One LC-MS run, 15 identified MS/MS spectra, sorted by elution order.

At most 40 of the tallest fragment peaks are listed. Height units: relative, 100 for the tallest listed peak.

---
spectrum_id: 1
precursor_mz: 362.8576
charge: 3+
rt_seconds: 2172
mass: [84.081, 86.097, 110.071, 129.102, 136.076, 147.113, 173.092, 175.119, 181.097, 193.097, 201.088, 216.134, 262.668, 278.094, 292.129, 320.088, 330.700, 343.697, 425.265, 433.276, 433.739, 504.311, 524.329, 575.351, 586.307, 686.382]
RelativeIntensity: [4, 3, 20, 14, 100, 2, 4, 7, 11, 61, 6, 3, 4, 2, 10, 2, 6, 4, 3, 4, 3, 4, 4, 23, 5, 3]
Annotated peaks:
* 147.11 = y1 +K
* 433.28 = y4 +ASK
* 504.31 = y5 +A
* 575.35 = y6 +A
* 433.74 = y8^2 +YQ
* 129.10 = y1-H2O
* 686.38 = y7-NH3
* 343.70 = y7-NH3^2
* 193.10 = a2
* 216.13 = internal SK
* 292.13 = internal YQ
* 84.08 = imm(K-NH3)
* 136.08 = imm(Y)
Hits:
  GYYQAAASKK (confidence 99%)
Chemical formula: C49H75N13O15 | Theoretical neutral mass: 1085.5506 Da | Error: +0.4 ppm | Bond coverage: 5 of 9

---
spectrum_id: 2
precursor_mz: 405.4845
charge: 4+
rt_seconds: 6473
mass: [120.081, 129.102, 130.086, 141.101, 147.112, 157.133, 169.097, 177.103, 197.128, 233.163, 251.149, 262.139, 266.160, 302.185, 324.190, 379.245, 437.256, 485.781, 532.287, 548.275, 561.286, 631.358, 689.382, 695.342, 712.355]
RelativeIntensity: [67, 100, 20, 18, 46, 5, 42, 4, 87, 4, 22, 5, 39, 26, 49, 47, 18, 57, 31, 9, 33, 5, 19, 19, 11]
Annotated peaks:
* 147.11 = y1 +K
* 262.14 = y2 +D
* 561.29 = y5 +GEI
* 689.38 = y6 +K
* 437.26 = y8^2 +AI
* 485.78 = y9^2 +P
* 324.19 = y9^3
* 129.10 = y1-H2O
* 130.09 = y1-NH3
* 532.29 = b5-H2O
* 631.36 = b6-H2O
Hits:
  EILHGVPAIKGEIDK (confidence 90%)
Chemical formula: C73H123N19O22 | Theoretical neutral mass: 1617.9090 Da | Error: -0.1 ppm | Bond coverage: 6 of 14

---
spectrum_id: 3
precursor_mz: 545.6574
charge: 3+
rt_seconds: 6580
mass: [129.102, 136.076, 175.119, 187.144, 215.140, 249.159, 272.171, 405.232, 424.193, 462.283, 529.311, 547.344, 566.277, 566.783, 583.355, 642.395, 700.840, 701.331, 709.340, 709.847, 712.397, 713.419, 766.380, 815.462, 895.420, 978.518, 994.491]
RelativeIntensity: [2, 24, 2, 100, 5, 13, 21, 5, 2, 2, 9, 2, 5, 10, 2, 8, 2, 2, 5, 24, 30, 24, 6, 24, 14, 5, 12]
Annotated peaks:
* 175.12 = y1 +R
* 272.17 = y2 +P
* 529.31 = y4 +KE
* 642.40 = y5 +L
* 713.42 = y6 +A
* 462.28 = y8^2 +PL
* 583.36 = b5
* 712.40 = b6 +E
* 405.23 = b7^2 +P
Hits:
  VRDIVEPLALKEPR (confidence 99%)
Chemical formula: C73H127N21O21 | Theoretical neutral mass: 1633.9515 Da | Error: -0.7 ppm | Bond coverage: 8 of 13

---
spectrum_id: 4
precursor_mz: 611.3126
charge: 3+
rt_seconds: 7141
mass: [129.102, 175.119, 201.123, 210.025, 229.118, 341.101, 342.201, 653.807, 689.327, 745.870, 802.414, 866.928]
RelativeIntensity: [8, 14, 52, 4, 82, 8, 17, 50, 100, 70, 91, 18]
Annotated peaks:
* 175.12 = y1 +R
* 653.81 = y11^2
* 689.33 = y12^2 +A
* 745.87 = y13^2 +L
* 802.41 = y14^2 +L
* 866.93 = y15^2 +E
* 229.12 = b2 +VE
* 342.20 = b3 +L
* 201.12 = a2
Hits:
  VELLAGEQADRQAFER (confidence 90%)
Chemical formula: C78H126N24O27 | Theoretical neutral mass: 1830.9224 Da | Error: -3.5 ppm | Bond coverage: 6 of 15

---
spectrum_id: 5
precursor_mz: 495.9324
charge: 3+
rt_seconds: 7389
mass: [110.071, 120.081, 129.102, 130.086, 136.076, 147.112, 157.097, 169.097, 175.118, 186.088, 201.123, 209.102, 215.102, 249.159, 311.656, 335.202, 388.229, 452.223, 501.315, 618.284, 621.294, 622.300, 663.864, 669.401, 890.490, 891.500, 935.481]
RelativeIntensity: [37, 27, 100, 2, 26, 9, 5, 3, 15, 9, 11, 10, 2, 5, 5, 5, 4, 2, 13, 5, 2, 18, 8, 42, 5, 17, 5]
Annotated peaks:
* 175.12 = y1 +R
* 388.23 = y4 +AAA
* 501.32 = y5 +L
* 669.40 = y7 +PA
* 335.20 = y7^2
* 215.10 = b2 +VD
* 618.28 = b7
* 186.09 = internal AGG
* 120.08 = imm(F)
Hits:
  VDAAGGFAQPALAAAR (confidence 90%)
Chemical formula: C65H104N20O20 | Theoretical neutral mass: 1484.7736 Da | Error: +1.2 ppm | Bond coverage: 6 of 15

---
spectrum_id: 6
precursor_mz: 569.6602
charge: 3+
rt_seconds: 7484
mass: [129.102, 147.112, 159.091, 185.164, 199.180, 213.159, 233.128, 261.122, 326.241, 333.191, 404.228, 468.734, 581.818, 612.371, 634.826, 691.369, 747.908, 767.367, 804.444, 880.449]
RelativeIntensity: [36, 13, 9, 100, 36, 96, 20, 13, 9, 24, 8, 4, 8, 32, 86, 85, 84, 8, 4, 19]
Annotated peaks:
* 147.11 = y1 +K
* 333.19 = y2 +W
* 404.23 = y3 +A
* 634.83 = y12^2
* 691.37 = y13^2 +I
* 747.91 = y14^2 +I
* 213.16 = b2 +VL
* 326.24 = b3 +I
* 129.10 = y1-H2O
* 185.16 = a2
* 159.09 = imm(W)
Hits:
  VLIIGSGGREHALAWK (confidence 90%)
Chemical formula: C78H127N23O20 | Theoretical neutral mass: 1705.9628 Da | Error: -2.3 ppm | Bond coverage: 6 of 15

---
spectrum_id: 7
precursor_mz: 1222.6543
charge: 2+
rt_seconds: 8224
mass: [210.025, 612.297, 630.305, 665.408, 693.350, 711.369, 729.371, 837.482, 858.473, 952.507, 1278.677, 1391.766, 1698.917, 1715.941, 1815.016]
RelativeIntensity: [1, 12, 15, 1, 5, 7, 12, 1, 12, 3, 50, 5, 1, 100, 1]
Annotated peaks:
* 665.41 = y6
* 837.48 = y8 +AT
* 952.51 = y9 +D
* 1278.68 = y12 +PTQ
* 1391.77 = y13 +I
* 1715.94 = y16 +PNL
* 858.47 = y16^2
* 1815.02 = y17 +V
* 630.31 = b6
* 729.37 = b7 +V
* 1698.92 = y16-NH3
* 612.30 = b6-H2O
* 711.37 = b7-H2O
Hits:
  TTVQEAVPNLIPTQDATPRPAPK (confidence 90%)
Chemical formula: C107H178N30O35 | Theoretical neutral mass: 2443.3071 Da | Error: -5.3 ppm | Bond coverage: 7 of 22

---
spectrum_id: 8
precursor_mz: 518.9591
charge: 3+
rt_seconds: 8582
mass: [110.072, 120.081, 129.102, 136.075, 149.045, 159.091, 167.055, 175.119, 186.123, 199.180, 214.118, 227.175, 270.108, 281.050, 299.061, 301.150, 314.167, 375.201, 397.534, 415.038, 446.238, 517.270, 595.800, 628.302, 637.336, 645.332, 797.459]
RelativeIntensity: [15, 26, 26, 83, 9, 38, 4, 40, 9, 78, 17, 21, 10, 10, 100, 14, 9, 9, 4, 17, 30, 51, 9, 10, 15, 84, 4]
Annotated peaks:
* 175.12 = y1 +R
* 375.20 = y3 +AE
* 446.24 = y4 +A
* 517.27 = y5 +A
* 645.33 = y6 +Q
* 227.18 = b2 +II
* 797.46 = b8
* 628.30 = y6-NH3
* 314.17 = y6-H2O^2
* 199.18 = a2
* 186.12 = internal VN-CO
* 214.12 = internal VN
* 301.15 = internal SVN
Hits:
  IISVNVNGIQAAAER (confidence 99%)
Chemical formula: C66H115N21O22 | Theoretical neutral mass: 1553.8526 Da | Error: +1.9 ppm | Bond coverage: 7 of 14

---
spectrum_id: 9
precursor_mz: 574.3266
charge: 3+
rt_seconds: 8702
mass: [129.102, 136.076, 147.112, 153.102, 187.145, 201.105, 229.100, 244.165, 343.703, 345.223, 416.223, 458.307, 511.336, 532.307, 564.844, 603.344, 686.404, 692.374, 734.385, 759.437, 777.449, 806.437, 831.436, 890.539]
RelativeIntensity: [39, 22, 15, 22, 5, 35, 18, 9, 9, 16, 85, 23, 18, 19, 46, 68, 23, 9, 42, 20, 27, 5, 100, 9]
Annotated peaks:
* 147.11 = y1 +K
* 532.31 = y5
* 603.34 = y6 +A
* 734.39 = y7 +M
* 831.44 = y8 +P
* 416.22 = y8^2
* 777.45 = b7
* 890.54 = b8 +L
* 129.10 = y1-H2O
* 759.44 = b7-H2O
* 201.11 = internal PM-CO
* 229.10 = internal PM
* 136.08 = imm(Y)
Hits:
  LKGLTYTLPMASAQVK (confidence 90%)
Chemical formula: C78H133N19O22S | Theoretical neutral mass: 1719.9593 Da | Error: -0.8 ppm | Bond coverage: 6 of 15
Probable second peptide in the scan: GRAIIPANINHPEVEPMIIGR (4+, m/z 575.07): y3 345.22, y4 458.31, b5 511.34, y6 686.40

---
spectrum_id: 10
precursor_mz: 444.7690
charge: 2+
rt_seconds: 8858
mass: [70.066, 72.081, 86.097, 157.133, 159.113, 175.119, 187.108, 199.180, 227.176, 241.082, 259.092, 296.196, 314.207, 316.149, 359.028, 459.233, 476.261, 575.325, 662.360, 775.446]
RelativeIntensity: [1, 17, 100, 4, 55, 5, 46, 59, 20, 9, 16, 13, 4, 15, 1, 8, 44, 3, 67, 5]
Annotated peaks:
* 175.12 = y1 +R
* 476.26 = y4 +PGF
* 575.33 = y5 +V
* 662.36 = y6 +S
* 775.45 = y7 +L
* 227.18 = b2 +LL
* 314.21 = b3 +S
* 459.23 = y4-NH3
* 296.20 = b3-H2O
* 199.18 = a2
* 159.11 = internal SV-CO
* 187.11 = internal SV
* 70.07 = imm(P)
* 72.08 = imm(V)
* 86.10 = imm(L/I)
Hits:
  LLSVPGFR (confidence 99%)
Chemical formula: C42H69N11O10 | Theoretical neutral mass: 887.5229 Da | Error: +0.6 ppm | Bond coverage: 5 of 7

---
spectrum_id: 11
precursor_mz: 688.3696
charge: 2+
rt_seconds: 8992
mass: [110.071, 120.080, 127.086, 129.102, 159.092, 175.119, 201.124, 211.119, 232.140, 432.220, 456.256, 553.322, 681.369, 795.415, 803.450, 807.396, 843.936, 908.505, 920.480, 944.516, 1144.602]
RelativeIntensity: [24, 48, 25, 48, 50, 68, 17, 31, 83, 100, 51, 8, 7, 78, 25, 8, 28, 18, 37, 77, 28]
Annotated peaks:
* 175.12 = y1 +R
* 232.14 = y2 +G
* 432.22 = y4 +AE
* 807.40 = y7 +FLD
* 920.48 = y8 +I
* 456.26 = b4
* 944.52 = b8
* 1144.60 = b10 +AE
* 211.12 = b2-NH3
* 120.08 = imm(F)
Hits:
  ARIDIFLDAEGR (confidence 90%)
Chemical formula: C60H98N18O19 | Theoretical neutral mass: 1374.7256 Da | Error: -0.7 ppm | Bond coverage: 5 of 11

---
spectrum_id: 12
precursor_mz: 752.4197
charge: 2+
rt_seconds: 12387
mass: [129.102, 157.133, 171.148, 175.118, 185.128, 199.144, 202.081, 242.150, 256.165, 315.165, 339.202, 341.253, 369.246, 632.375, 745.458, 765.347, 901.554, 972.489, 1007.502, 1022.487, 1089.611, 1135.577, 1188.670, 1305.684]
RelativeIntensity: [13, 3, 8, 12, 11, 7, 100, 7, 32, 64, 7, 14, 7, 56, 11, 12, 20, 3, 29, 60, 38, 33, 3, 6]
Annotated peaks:
* 175.12 = y1 +R
* 765.35 = y7
* 1022.49 = y10 +GSL
* 1135.58 = y11 +I
* 1305.68 = y13 +GL
* 199.14 = b2 +VV
* 256.17 = b3 +G
* 369.25 = b4 +L
* 171.15 = a2
* 341.25 = a4
Hits:
  VVGLIGSLAESMTAR (confidence 90%)
Chemical formula: C64H114N18O21S | Theoretical neutral mass: 1502.8127 Da | Error: +8.1 ppm | Bond coverage: 6 of 14

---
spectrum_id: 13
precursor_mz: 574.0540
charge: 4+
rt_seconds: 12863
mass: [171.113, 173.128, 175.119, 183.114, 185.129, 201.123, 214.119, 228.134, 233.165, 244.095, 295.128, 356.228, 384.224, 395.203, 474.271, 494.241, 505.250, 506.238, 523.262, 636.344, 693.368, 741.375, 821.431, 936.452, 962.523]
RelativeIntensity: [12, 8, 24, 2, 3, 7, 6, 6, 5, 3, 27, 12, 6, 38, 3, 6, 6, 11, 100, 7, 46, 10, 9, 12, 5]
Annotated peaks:
* 175.12 = y1 +R
* 395.20 = y3 +GY
* 523.26 = y4 +Q
* 636.34 = y5 +I
* 693.37 = y6 +G
* 821.43 = y7 +Q
* 936.45 = y8 +D
* 171.11 = b2 +GL
* 228.13 = b3 +G
* 384.22 = b5 +GV
* 505.25 = y4-H2O
* 506.24 = y4-NH3
* 356.23 = a5
* 214.12 = internal GGV
* 244.10 = internal DQ
Hits:
  GLGGVVGNKVESFLDQGIQGYR (confidence 90%)
Chemical formula: C101H161N29O32 | Theoretical neutral mass: 2292.1862 Da | Error: +0.3 ppm | Bond coverage: 10 of 21

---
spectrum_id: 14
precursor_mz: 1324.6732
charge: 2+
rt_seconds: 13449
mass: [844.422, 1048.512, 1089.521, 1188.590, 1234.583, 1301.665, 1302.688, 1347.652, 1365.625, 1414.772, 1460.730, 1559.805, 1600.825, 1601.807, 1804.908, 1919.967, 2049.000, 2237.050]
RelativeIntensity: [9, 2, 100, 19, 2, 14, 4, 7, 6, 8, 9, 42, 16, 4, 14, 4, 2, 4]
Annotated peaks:
* 1089.52 = y9
* 1188.59 = y10 +V
* 1301.67 = y11 +L
* 1414.77 = y12 +I
* 1600.83 = y14 +GE
* 1804.91 = y16 +GF
* 1919.97 = y17 +D
* 2049.00 = y18 +E
* 2237.05 = y20 +GM
* 844.42 = b8
* 1048.51 = b10 +GF
* 1234.58 = b12 +GE
* 1347.65 = b13 +I
* 1460.73 = b14 +L
* 1559.81 = b15 +V
Hits:
  VKLAGMEDGFGEILVPTEEVVEMR (confidence 90%)
Chemical formula: C116H190N28O38S2 | Theoretical neutral mass: 2647.3237 Da | Error: +3.1 ppm | Bond coverage: 9 of 23

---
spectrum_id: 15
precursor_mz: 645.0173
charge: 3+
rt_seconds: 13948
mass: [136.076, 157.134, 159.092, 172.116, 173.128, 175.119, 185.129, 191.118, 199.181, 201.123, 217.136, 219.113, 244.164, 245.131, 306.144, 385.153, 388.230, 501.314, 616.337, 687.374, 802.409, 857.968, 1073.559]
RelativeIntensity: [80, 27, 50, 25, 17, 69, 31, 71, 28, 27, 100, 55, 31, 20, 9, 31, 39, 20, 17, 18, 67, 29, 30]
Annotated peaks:
* 175.12 = y1 +R
* 388.23 = y4 +AAA
* 501.31 = y5 +I
* 616.34 = y6 +D
* 687.37 = y7 +A
* 802.41 = y8 +D
* 1073.56 = y11 +SAI
* 857.97 = y17^2
* 219.11 = b2 +FA
* 306.14 = b3 +S
* 191.12 = a2
* 157.13 = internal AL-CO
* 173.13 = internal SL-CO
* 185.13 = internal AL
* 201.12 = internal SL
Hits:
  FASLEALKSAIDADIAAAR (confidence 99%)
Chemical formula: C85H141N23O28 | Theoretical neutral mass: 1932.0316 Da | Error: -0.8 ppm | Bond coverage: 9 of 18

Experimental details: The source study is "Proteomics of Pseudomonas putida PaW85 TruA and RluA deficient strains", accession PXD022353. Taxonomy: Pseudomonas putida KT2440. Recorded for this sample: strain: PaW85 (KT2440 isogenic); material: whole cells; genotype: wild type; medium: M9 glucose + casamino acids; time: mid-log phase. The digest was prepared with trypsin. MS instrument: LTQ Orbitrap XL.